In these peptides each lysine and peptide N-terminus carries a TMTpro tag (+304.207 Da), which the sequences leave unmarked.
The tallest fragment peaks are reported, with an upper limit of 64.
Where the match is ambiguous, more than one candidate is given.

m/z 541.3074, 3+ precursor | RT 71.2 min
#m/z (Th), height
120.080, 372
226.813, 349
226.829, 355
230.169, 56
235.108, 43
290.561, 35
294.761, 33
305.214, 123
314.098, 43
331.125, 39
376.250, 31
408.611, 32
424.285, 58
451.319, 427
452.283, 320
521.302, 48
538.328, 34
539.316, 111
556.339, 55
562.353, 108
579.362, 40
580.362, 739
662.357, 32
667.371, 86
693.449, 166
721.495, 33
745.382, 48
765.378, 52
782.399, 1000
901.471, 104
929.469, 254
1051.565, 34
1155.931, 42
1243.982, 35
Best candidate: FSQDFIEK [0.99]
Calculated mass: 1620.9009 Da
Matched intensity: 75%
Bond coverage: 7 of 7
Protein match: DNA primase (dnaG, Q6MR58)
Observed mass: 1620.900 Da
Peak annotations: imm F (120.080), intact tag (305.214), SQD internal (331.125), a1+ (424.285), y1+ (451.319), b1+ (452.283), b2-H2O+ (521.302), b2+ (539.316), y2-H2O+ (562.353), y2+ (580.362), b3+ (667.371), y3+ (693.449), b4-NH3+ (765.378), b4+ (782.399), a5+ (901.471), b5+ (929.469)

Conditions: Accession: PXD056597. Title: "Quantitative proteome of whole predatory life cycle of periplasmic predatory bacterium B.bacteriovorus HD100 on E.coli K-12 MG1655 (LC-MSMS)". The biological source of the sample is Bdellovibrio bacteriovorus HD100. Sample conditions: strain: HD100 and K-12 MG1655; material: cell pellet; genotype: wild type; medium: Ca/HEPES buffer. Cleaved with trypsin. MS instrument: Orbitrap Fusion Lumos.